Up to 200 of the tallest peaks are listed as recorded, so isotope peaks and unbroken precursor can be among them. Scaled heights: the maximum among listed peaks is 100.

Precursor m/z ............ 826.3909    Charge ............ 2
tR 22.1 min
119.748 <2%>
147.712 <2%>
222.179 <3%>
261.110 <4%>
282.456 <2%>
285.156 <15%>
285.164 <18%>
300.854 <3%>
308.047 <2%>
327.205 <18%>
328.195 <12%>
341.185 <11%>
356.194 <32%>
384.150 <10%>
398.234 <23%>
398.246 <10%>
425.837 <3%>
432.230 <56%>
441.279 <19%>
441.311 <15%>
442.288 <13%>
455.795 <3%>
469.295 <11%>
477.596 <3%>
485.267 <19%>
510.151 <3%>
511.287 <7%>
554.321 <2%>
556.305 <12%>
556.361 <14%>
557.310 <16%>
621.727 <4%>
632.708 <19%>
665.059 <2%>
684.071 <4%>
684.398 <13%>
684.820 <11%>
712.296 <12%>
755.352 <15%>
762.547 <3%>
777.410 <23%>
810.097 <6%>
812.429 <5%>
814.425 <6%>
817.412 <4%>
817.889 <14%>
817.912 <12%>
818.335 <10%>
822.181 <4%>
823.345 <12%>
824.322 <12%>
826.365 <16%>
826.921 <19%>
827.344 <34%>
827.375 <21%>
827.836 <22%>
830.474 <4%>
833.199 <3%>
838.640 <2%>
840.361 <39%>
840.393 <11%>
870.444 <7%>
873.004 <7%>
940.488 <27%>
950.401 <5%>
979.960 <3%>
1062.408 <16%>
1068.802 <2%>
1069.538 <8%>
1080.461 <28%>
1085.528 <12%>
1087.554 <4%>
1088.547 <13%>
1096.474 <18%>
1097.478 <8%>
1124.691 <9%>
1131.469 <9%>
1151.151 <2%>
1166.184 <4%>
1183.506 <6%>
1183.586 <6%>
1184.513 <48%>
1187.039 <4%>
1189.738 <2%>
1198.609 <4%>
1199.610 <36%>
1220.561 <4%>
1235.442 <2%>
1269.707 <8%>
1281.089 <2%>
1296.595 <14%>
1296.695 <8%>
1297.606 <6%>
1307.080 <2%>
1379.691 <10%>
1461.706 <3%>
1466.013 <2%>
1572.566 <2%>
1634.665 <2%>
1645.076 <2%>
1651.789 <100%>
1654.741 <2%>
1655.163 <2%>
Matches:
1) AAAAALSQQQS(ph)LQER, probability 99%
Elemental formula: C64H111N22O27P
Error: -3.3 ppm
Share of listed intensity explained: 28%
Cleavages seen: 8 of 14
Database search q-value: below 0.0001
Protein match: Splicing factor Cactin (CACTIN, Q8WUQ7)
Residues: 129-143
Taxon: Homo sapiens
Neutral mass: 1650.767 Da
Order not shown by the fragments: S11-L12, Q13-R15
Peak assignments: 712.296 = y5; 840.361 = y6; 1096.474 = y8; 1183.506 = y9; 1296.595 = y10; 755.352 = y13²⁺; 285.156 = b4; 356.194 = b5; 556.305 = b7; 812.429 = b9; 940.488 = b10; 1220.561 = b12; 823.345 = y6-NH3; 870.444 = y7-H3PO4; 950.401 = y7-H2O; 1085.528 = y9-H3PO4; 1198.609 = y10-H3PO4; 1379.691 = b14-H3PO4; 328.195 = a5; 777.410 = precursor-H3PO4²⁺; 817.889 = precursor-NH3²⁺; 327.205 = internal-AAAL; 1097.478 = y8 isotope; 1297.606 = y10 isotope

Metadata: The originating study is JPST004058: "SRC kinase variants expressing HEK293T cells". The biological material was derived from Homo sapiens. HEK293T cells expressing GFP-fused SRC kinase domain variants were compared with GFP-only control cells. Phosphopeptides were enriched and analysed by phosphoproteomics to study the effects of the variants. Experimental condition: strain: HEK293T; material: cell lysate; extract: TiO2 phosphopeptide enrichment. The digest was prepared with trypsin.